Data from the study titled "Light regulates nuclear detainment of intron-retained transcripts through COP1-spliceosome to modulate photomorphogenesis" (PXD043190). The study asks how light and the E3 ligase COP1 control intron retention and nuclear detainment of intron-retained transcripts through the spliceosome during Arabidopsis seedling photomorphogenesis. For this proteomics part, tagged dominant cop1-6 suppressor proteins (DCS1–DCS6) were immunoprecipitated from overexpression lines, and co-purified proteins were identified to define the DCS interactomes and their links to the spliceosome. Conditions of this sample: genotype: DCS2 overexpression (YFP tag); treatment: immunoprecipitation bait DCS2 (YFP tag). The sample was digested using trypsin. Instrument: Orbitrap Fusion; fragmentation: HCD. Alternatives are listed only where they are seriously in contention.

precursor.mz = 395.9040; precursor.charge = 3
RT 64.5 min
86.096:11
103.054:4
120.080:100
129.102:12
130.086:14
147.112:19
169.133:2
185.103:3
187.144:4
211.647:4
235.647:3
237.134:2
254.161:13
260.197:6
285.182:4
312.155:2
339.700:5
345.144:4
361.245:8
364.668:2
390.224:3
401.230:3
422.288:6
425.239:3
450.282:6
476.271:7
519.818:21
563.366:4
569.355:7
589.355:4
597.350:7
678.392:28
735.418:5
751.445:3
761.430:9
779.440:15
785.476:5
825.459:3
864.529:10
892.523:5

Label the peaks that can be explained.
147.112: y1
260.197: y2
361.245: y3
476.271: y4
589.355: y5
785.476: y7
519.818: y9^2
401.230: b3
597.350: b5
825.459: b7
129.102: y1-18
130.086: y1-17
569.355: a5
390.224: precursor-17^3
254.161: PR internal
425.239: PVLD internal
450.282: PRPV internal
563.366: PRPVL internal
678.392: PRPVLD internal
86.096: imm. L/I
120.080: imm. F

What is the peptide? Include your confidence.
FPRPVLDTLK - 0.99

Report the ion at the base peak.
The peak at m/z 120.080 comes from imm. F, that is, the immonium ion of phenylalanine.

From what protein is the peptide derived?
DEAD-box ATP-dependent RNA helicase 35 (RH35, Q9LU46), residues 153 to 162.